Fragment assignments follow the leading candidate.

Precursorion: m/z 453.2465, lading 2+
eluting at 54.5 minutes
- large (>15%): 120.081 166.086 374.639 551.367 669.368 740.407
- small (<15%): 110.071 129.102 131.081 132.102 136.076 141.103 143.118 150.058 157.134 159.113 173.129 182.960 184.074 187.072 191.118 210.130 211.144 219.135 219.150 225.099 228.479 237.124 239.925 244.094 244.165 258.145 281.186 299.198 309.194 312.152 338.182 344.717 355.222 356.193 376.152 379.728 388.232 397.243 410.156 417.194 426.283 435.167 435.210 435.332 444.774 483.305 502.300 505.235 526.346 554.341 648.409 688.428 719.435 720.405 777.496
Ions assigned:
669.368,b7
740.407,b8
120.081,imm(F)
166.086,y1
554.341,b6
426.283,b4
237.124,y2
483.305,b5
526.346,a6
244.094,int(GAD)
187.072,int(AD)
Top candidate: RVAVGADAF (99%)
PTMs: none; Monoisotopic mass: 904.4767 Da; Error: +2.0 ppm; Share of listed intensity explained: 46%; Backbone bonds with an ion: 5 of 8; Protein: Matrix remodeling-associated protein 8 (MXRA8, Q9BRK3); Protein's organism: Homo sapiens; Order taken from the database: R1-V4

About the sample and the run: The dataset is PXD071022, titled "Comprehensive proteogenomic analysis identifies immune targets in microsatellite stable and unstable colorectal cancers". Sample organism: Homo sapiens. Conditions of this sample: material: primary tumor tissue (colon); clinical group: gastrointestinal stromal tumor; extract: HLA class I peptides (W6/32 immunoprecipitation). Sample preparation did not include digestion with a protease. MS used: Orbitrap Ascend.